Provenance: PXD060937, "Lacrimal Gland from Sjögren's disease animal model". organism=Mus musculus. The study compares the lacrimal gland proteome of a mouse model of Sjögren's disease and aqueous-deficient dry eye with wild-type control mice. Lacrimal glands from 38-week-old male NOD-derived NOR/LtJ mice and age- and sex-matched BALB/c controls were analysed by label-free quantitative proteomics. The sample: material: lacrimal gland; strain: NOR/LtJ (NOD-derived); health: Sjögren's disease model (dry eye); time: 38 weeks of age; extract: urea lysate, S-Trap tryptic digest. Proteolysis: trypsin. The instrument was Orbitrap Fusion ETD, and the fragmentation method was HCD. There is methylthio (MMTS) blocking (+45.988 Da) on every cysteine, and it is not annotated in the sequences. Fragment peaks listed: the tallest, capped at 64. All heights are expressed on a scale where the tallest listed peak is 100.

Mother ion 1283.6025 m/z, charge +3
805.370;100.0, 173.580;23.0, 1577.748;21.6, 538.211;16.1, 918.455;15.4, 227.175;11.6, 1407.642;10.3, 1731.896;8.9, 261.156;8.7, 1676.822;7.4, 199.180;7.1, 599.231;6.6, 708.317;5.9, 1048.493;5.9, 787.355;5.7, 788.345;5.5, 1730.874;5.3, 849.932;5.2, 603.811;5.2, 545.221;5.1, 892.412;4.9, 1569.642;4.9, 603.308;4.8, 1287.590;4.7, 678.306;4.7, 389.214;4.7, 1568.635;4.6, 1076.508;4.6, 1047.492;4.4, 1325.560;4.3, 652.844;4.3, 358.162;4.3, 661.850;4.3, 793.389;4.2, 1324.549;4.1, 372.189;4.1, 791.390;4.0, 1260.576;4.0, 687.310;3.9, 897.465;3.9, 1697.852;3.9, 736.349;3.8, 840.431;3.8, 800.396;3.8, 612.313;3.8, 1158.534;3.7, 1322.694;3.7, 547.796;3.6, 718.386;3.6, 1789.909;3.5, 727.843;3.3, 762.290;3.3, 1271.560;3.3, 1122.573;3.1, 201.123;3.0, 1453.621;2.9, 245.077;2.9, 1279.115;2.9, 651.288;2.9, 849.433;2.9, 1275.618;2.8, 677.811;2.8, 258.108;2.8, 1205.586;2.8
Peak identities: {"y(8)+": 805.37, "y(5)+": 538.21, "y(9)+": 918.46, "b(2)+": 227.18, "y(3)+": 261.16, "a(2)+": 199.18, "y(7)+": 708.32, "y(8)-NH3+": 788.35, "b(16)++ M+1": 849.93, "int. PGLCQ": 545.22, "y(14)+ M+1": 1569.64, "b(12)+": 1287.59, "y(4)+": 389.21, "y(14)+": 1568.64, "b(10)+": 1076.51, "y(10)+": 1047.49, "y(12)+ M+1": 1325.56, "b(3)-H2O+": 358.16, "y(12)+": 1324.55, "y(4)-NH3+": 372.19, "b(15)-NH3++": 791.39, "b(17)-NH3++": 897.47, "b(16)+": 1697.85, "b(16)-H2O++": 840.43, "y(11)-NH3+": 1158.53, "int. TV": 201.12, "int. ED": 245.08, "y(6)+": 651.29, "b(16)++": 849.43, "int. QE": 258.11}
Proposed peptides:
- ILCPGGEGFRPNPITVILEDIDECQELPGLCQGGK	strong
Chemical formula: C164H266N42O52S6 | Mass error: +1.8 ppm | Matched intensity: 58% | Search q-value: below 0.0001 | Protein's organism: Mus musculus